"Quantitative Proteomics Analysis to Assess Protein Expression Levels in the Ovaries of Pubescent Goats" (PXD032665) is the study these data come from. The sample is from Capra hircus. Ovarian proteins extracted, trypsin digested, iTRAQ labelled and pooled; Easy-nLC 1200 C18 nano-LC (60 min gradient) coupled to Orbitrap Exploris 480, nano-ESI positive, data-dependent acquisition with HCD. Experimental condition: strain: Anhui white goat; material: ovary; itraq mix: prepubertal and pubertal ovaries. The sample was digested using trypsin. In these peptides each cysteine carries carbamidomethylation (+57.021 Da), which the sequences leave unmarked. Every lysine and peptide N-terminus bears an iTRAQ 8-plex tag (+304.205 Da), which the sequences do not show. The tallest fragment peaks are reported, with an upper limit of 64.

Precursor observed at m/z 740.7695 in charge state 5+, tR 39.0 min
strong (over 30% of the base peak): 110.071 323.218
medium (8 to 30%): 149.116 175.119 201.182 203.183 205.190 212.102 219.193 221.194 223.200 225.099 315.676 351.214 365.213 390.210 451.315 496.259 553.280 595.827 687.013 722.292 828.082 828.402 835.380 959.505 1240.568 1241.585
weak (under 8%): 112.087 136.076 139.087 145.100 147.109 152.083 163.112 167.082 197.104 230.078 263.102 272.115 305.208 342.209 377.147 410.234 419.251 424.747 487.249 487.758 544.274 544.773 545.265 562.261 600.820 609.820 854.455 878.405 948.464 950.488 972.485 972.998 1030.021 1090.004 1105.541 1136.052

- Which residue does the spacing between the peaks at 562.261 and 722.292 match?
  The two peaks differ by 160.031; this matches cysteine (C) with carbamidomethylation, residue mass 160.031.

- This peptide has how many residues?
  Residues: 26.

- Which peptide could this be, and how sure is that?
  HSTVFDNLPNPDDRKDYELLCGDNTR
P(correct): 99%

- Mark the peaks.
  {"110.071": "immonium H", "112.087": "immonium R-NH3", "136.076": "immonium Y", "175.119": "y1", "212.102": "internal PN", "230.078": "internal DN", "263.102": "internal FD", "315.676": "b3++", "365.213": "b4++", "377.147": "internal FDN", "390.210": "y3", "487.249": "b6-H2O++", "496.259": "b6++", "544.274": "b7-H2O++", "544.773": "b7-NH3++", "553.280": "b7++", "562.261": "y5", "600.820": "b8-H2O++", "609.820": "b8++", "687.013": "y14+++", "722.292": "y6", "828.082": "y18+++", "835.380": "y7", "948.464": "y8", "972.485": "y13++", "1030.021": "y14++", "1105.541": "b7", "1136.052": "y16++", "1240.568": "y10", "1241.585": "y18++"}

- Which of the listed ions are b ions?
  b3, b4, b6, b7 and b8.

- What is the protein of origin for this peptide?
  Serotransferrin (A0A8C2P2V7), residues 231 to 256; it is shared, with other genes numbering 2.

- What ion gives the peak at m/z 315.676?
  At m/z 315.676: b3++, corresponding to the first 3 residues (HST), charge 2+.

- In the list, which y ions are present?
  y1, y3, y5, y6, y7, y8, y10, y13, y14, y16 and y18.